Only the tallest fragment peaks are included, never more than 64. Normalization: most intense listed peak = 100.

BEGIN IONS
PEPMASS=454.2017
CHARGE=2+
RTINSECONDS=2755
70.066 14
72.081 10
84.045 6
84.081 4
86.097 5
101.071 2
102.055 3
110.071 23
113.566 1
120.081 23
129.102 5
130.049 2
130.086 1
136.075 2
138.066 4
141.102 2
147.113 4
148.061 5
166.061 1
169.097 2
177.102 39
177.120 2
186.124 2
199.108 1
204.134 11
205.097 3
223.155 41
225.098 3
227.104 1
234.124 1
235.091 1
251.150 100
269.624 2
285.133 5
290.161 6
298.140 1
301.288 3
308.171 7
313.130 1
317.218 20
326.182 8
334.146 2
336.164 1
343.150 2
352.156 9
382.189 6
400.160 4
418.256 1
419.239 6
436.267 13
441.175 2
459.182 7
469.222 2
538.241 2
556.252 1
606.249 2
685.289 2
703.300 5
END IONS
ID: GFPFHSSE
ID confidence: medium
Measured neutral mass: 906.389 Da
Fragment annotation:
ion	m/z
immonium P	70.066
immonium E-H2O	84.045
immonium E	102.055
immonium H	110.071
immonium F	120.081
y1-H2O	130.049
y1	148.061
a2	177.102
b2	205.097
y2	235.091
y6-H2O^2	343.150
y6^2	352.156
int(PFH)	382.189
y4-H2O	441.175
y4	459.182
int(PFHSS)	556.252
y5	606.249
y6-H2O	685.289
y6	703.300

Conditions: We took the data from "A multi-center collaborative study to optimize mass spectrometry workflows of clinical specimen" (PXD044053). This one is from Homo sapiens. The digestion used trypsin. Dissociation method: HCD.